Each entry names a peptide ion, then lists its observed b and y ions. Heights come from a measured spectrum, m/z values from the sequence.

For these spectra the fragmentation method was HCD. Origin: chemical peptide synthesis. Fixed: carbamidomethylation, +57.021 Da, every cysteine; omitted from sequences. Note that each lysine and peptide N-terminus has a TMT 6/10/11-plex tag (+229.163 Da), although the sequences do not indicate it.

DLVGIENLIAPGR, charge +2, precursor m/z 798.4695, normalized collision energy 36
{175.119, 1899} = y1
{329.193, 5698} = y3
{345.197, 10000} = b1
{400.230, 3101} = y4
{458.281, 7500} = b2
{513.314, 1300} = y5
{557.350, 6699} = b3
{614.371, 5098} = b4
{626.398, 1400} = y6
{727.455, 4399} = b5
{740.441, 4099} = y7
{856.498, 3301} = b6
{869.484, 2200} = y8
{970.541, 5400} = b7
{982.568, 800} = y9
{1039.589, 8301} = y10
{1083.625, 3799} = b8
{1138.658, 2600} = y11
{1196.709, 1700} = b9
{1251.742, 3201} = y12
{1267.746, 2000} = b10

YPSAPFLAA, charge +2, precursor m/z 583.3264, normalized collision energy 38
{161.092, 1100} = y2
{274.176, 200} = y3
{393.234, 2200} = b1
{490.286, 100} = b2
{577.318, 800} = b3
{648.355, 10000} = b4
{745.408, 400} = b5
{892.477, 5400} = b6
{1005.561, 200} = b7

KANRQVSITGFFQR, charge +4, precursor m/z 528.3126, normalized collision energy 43
{175.119, 10000} = y1
{225.627, 200} = y3^2+
{294.218, 1300} = b1^2+
{299.161, 300} = y4^2+
{303.178, 2200} = y2
{310.208, 2400} = b4^3+
{329.736, 900} = b2^2+
{352.894, 1200} = b5^3+
{385.917, 1000} = b6^3+
{386.758, 1899} = b3^2+
{414.928, 3501} = b7^3+
{450.246, 3799} = y3
{452.622, 800} = b8^3+
{464.808, 4500} = b4^2+
{486.305, 1801} = b9^3+
{505.312, 2800} = b10^3+
{554.335, 400} = b11^3+
{578.372, 1400} = b6^2+
{587.428, 600} = b1
{597.314, 2000} = y4
{603.358, 300} = b12^3+
{621.888, 3799} = b7^2+
{646.044, 700} = b13^3+
{654.336, 6201} = y5
{678.430, 1000} = b8^2+
{728.954, 1100} = b9^2+
{755.383, 6699} = y6
{757.464, 3999} = b10^2+
{830.999, 500} = b11^2+
{868.468, 1300} = y7
{955.500, 1899} = y8
{1054.568, 800} = y9
{1182.627, 600} = y10